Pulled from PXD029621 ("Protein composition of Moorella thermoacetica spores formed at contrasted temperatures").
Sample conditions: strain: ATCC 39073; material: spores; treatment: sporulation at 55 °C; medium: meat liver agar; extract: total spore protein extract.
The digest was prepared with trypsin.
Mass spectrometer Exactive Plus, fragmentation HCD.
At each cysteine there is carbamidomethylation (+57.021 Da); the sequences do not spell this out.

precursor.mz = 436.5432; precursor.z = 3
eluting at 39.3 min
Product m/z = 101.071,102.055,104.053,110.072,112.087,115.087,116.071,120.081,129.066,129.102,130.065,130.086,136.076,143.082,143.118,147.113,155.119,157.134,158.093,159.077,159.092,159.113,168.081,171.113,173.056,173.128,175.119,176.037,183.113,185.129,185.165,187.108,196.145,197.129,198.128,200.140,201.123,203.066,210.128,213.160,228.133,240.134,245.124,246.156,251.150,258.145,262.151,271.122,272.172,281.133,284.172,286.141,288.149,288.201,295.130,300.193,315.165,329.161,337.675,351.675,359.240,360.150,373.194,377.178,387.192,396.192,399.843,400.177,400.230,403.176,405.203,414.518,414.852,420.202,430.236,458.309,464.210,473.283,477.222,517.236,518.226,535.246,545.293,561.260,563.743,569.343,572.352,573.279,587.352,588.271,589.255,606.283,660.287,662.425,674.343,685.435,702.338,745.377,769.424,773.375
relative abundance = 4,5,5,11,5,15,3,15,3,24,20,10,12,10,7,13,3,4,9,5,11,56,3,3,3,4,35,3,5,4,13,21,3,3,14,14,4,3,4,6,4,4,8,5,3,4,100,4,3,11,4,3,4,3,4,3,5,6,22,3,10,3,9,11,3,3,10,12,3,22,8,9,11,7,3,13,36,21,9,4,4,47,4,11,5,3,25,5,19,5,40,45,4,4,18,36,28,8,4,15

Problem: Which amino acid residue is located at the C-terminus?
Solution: Arginine [R].

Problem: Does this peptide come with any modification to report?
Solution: No, none.

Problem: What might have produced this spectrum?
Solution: MRDWLAASDSR
ID confidence: 99%

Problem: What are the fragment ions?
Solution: 104.053 [immonium M] | 112.087 [immonium R-NH3] | 158.093 [y1-NH3] | 159.092 [immonium W] | 175.119 [y1] | 245.124 [y2-NH3] | 262.151 [y2] | 271.122 [b2-NH3] | 288.149 [b2] | 295.130 [b4 2+] | 351.675 [b5 2+] | 360.150 [y3-NH3] | 377.178 [y3] | 387.192 [b6 2+] | 403.176 [b3] | 464.210 [y4] | 517.236 [y5-H2O] | 518.226 [y5-NH3] | 535.246 [y5] | 561.260 [a4] | 588.271 [y6-H2O] | 589.255 [b4] | 606.283 [y6] | 674.343 [a5] | 702.338 [b5] | 745.377 [a6] | 773.375 [b6]

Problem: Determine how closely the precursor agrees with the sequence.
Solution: From the calculated m/z, 436.5435, an error of -0.8 ppm follows.